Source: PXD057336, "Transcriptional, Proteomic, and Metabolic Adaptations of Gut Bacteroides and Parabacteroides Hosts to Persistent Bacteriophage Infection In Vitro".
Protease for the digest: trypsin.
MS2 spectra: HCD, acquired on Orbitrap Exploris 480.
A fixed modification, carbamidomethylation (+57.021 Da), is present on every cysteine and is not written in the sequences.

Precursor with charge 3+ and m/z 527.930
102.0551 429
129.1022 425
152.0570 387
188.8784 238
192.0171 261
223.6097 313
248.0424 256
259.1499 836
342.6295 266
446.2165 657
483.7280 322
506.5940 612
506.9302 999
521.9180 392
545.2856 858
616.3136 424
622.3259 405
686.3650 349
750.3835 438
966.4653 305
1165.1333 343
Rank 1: RAM(+15.99)AVASEQEM(+15.99)KAK [very likely, 90%]
PTMs: oxidation on M3 and oxidation on M11
Chemical formula: C63H112N20O23S2
Share of listed intensity explained: 69%
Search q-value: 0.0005
Order not fixed by the main ion series: R1-A4, S7-E8, E10-K14
Interpreted peaks:
| m/z | ion |
|---|---|
| 622.3259 | y5 |
| 750.3835 | y6 +Q |
| 966.4653 | y8 +SE |
| 483.7280 | y8^2+ |
| 446.2165 | b4 |
| 223.6097 | b4^2+ |
| 545.2856 | b5 +V |
| 616.3136 | b6 +A |
| 129.1022 | y1-H2O |
| 506.5940 | parent-CH4SO^3+ |
| 521.9180 | parent-H2O^3+ |
| 102.0551 | E immonium |
| 506.9302 | parent-CH4SO^3+ 13C |